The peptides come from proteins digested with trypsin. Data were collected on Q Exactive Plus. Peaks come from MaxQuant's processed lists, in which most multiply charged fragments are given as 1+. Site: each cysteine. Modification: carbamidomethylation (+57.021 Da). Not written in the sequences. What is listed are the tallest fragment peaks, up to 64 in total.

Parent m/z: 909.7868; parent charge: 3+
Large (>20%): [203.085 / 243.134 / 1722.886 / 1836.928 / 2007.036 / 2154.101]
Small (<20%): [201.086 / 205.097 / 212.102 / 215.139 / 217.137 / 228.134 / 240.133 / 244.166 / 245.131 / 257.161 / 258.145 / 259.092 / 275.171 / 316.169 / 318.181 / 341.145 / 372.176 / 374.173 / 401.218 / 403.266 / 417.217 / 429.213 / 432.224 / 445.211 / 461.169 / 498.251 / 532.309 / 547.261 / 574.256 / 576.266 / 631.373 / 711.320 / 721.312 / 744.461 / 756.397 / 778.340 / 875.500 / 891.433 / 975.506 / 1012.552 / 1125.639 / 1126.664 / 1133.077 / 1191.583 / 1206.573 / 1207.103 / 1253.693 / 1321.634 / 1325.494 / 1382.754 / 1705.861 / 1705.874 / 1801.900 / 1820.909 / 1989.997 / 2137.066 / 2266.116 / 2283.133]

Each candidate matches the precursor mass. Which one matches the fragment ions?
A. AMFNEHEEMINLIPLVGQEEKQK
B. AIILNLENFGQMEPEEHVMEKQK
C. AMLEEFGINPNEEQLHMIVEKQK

C, AMLEEFGINPNEEQLHMIVEKQK. Match counts for b and y ions: 4 for A, 3 for B and 24 for C.

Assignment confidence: firm, 99%
Peak annotations:
- 203.085: b2
- 205.097: int. FG
- 212.102: int. NP
- 215.139: int. LE-CO
- 217.137: int. ML-CO
- 228.134: int. IN
- 243.134: int. LE
- 245.131: int. ML
- 257.161: y2-H2O
- 258.145: y2-NH3
- 259.092: int. EE
- 275.171: y2
- 316.169: b3
- 318.181: int. FGI
- 341.145: int. PNE
- 372.176: int. LEE
- 374.173: int. MLE
- 403.266: y3
- 417.217: a4
- 432.224: int. FGIN
- 445.211: b4
- 532.309: y4
- 574.256: b5
- 631.373: y5
- 721.312: b6
- 744.461: y6
- 756.397: y12++
- 778.340: b7
- 875.500: y7
- 891.433: b8
- 975.506: y16++
- 1012.552: y8
- 1125.639: y9
- 1133.077: y19-H2O++
- 1253.693: y10
- 1382.754: y11
- 1705.861: y14-NH3
- 1722.886: y14
- 1836.928: y15
- 1989.997: y17-NH3
- 2007.036: y17
- 2137.066: y18-NH3
- 2154.101: y18
- 2266.116: y19-NH3
- 2283.133: y19